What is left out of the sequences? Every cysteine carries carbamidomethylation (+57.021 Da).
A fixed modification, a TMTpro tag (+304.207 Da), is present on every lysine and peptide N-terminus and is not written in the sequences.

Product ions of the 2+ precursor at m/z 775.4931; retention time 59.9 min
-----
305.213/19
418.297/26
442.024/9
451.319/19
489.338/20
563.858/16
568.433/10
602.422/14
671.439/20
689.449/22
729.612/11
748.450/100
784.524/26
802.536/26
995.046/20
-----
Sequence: LALSIPAEK, confident
Chemical formula: C59[13C]14H126N12[15N]4O19
Bonds covered: 6 of 8
Precursor neutral mass: 1548.972 Da
Stretches of unproven order: P6-E8
Annotation: 305.213 intact tag, 418.297 b1, 451.319 y1, 489.338 b2, 602.422 b3, 671.439 b4-H2O, 689.449 b4, 748.450 y4, 784.524 b5-H2O, 802.536 b5

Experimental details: The biological material was derived from Homo sapiens. The study asks how cancer-associated fibroblasts make EML4-ALK-driven non-small cell lung cancer cells resistant to ALK kinase inhibitors. Cell-type-specific labelling with amino acid precursors (CTAP) was combined with TMTpro 16-plex expression proteomics to compare cancer cells in monoculture and in coculture with fibroblasts, treated with vehicle (DMSO) or an ALK inhibitor, with 4 replicates each. All runs here are high-pH fractions of one multiplexed pool. Conditions of this sample: run type: fraction series; extract: whole proteome (no phospho-enrichment); tmt channels: vehicle (DMSO) or ALK inhibitor (AL1), monoculture or coculture with fibroblasts, 4 replicates each; fraction: 22. The peptides result from digestion with trypsin. What were the spectra measured on? Q Exactive.